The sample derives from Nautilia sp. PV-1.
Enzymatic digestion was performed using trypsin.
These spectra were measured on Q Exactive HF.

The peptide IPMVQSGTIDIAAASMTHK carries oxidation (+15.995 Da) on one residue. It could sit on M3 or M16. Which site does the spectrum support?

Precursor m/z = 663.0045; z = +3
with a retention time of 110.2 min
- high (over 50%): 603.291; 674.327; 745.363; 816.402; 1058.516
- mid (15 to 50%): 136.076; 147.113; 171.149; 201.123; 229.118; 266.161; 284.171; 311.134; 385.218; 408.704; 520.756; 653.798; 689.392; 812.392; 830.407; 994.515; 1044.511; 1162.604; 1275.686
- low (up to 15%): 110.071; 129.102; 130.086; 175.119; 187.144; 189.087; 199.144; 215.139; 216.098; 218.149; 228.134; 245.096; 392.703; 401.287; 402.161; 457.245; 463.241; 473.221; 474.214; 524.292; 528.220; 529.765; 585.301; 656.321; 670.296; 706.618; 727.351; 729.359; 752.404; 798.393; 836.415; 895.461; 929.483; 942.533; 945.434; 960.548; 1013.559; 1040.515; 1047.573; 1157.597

Agreement with y7 at 745.363, y8 at 816.402 and b10 at 1058.516 is found for M3 but not for M16. The position is M3, as in IPM(ox)VQSGTIDIAAASMTHK.

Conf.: near certain
Explained peaks:
imm H: 110.071
y1-18: 129.102
y1-17: 130.086
y1: 147.113
TI-28 internal: 187.144
ID-28 internal: 201.123
TI internal: 215.139
QS internal: 216.098
VQ internal: 228.134
ID internal: 229.118
PM(ox) internal: 245.096
y2-18: 266.161
y2: 284.171
y3: 385.218
y8(2+): 408.704
b4: 457.245
b5: 585.301
y5: 603.291
y6-18: 656.321
y6: 674.327
y7-18: 727.351
b7: 729.359
y7: 745.363
y8-18: 798.393
b8-18: 812.392
y8: 816.402
b8: 830.407
y9: 929.483
b10-64: 994.515
b10-18: 1040.515
y10: 1044.511
b10: 1058.516
y11: 1157.597